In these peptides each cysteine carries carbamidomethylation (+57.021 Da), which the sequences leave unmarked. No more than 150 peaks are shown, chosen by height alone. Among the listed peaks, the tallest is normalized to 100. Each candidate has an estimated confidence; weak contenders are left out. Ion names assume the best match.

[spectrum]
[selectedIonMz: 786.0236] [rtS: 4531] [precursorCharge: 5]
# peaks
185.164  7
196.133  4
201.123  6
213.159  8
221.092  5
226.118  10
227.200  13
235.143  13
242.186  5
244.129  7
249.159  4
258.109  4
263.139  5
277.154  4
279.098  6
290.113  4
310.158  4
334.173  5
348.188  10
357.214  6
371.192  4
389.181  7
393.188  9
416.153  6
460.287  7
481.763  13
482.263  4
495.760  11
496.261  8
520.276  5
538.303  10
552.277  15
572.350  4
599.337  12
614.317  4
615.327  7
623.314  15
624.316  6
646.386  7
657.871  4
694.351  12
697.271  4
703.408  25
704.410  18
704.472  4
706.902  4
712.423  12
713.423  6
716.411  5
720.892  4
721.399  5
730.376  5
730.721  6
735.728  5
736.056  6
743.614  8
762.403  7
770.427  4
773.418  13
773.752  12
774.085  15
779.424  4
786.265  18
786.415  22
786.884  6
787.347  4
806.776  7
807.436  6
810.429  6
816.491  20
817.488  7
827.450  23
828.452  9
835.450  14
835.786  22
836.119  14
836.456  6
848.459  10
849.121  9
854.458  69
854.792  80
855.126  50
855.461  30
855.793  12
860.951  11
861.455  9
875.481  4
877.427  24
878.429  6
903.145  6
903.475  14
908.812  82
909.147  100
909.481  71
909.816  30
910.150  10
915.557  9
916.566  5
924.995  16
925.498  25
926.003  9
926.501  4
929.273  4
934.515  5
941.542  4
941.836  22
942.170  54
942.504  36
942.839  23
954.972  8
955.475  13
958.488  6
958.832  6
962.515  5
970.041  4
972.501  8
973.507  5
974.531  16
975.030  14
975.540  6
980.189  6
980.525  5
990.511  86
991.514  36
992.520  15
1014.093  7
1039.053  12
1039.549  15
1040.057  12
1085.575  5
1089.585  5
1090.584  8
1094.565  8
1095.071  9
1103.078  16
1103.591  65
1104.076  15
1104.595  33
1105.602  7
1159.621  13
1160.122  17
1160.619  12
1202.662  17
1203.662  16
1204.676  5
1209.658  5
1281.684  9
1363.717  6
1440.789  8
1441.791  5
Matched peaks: y3 +SNK 348.188, y5 +GF 552.277, y6 +A 623.314, y7 +A 694.351, y8 +L 807.436, y16++ 810.429, y17++ +T 860.951, y18++ +K 924.995, y19++ +V 974.531, y20++ +E 1039.053, y21++ +Q 1103.078, y21+++ 735.728, y22++ +I 1159.621, y22+++ 773.418, y24+++ +SV 835.450, y25+++ +G 854.458, y26+++ +Y 908.812, y27+++ +V 941.836, b3 +LDK 357.214, b5 +EL 599.337, b6 +I 712.423, b7 +D 827.450, b8 +Y 990.511, b8++ 495.760, b9 +I 1103.591, b10 +V 1202.662, b16++ 925.498, y2-NH3 244.129, y21-NH3++ 1094.565, b8-H2O 972.501, b9-H2O 1085.575, a2 201.123, a8 962.515, int. IV-CO 185.164, int. IV 213.159, int. YG 221.092, int. VY-CO 235.143, int. YI-CO 249.159, int. QE 258.109, int. VY 263.139, int. YI 277.154, int. DY 279.098, int. IQE 371.192, b8++ isotope 496.261, y6 isotope 624.316, b6 isotope 713.423, y22+++ isotope 773.752, y22+++ 2nd isotope 774.085, b7 isotope 828.452, y24+++ isotope 835.786, y24+++ 2nd isotope 836.119, y24+++ 3rd isotope 836.456, y25+++ isotope 854.792, y25+++ 2nd isotope 855.126, y25+++ 3rd isotope 855.461, y17++ isotope 861.455, y26+++ isotope 909.147, y26+++ 2nd isotope 909.481, y26+++ 3rd isotope 909.816, b16++ isotope 926.003, b16++ 2nd isotope 926.501, y27+++ isotope 942.170, y27+++ 2nd isotope 942.504, y27+++ 3rd isotope 942.839, b8-H2O isotope 973.507, y19++ isotope 975.030, y19++ 2nd isotope 975.540, b8 isotope 991.514, b8 2nd isotope 992.520, y20++ isotope 1039.549, y20++ 2nd isotope 1040.057, y21-NH3++ isotope 1095.071, b9 isotope 1104.595, b9 2nd isotope 1105.602, y22++ isotope 1160.122, y22++ 2nd isotope 1160.619, b10 isotope 1203.662
Top hit: LDKELIDYIVYGSVIQEVKTSNIAREAALAAGFSNK - 0.99
Modified residues: none; Calculated monoisotopic mass: 3925.0837 Da; Error: -0.5 ppm; Bond coverage: 21 of 35; Species: Drosophila melanogaster

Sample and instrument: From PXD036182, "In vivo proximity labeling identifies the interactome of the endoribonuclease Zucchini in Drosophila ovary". Origin (species): Drosophila melanogaster. The sample: material: ovary; extract: streptavidin-enriched biotinylated peptides. The proteins had been digested by trypsin. Tandem mass spectra were obtained on Orbitrap Eclipse by means of HCD fragmentation.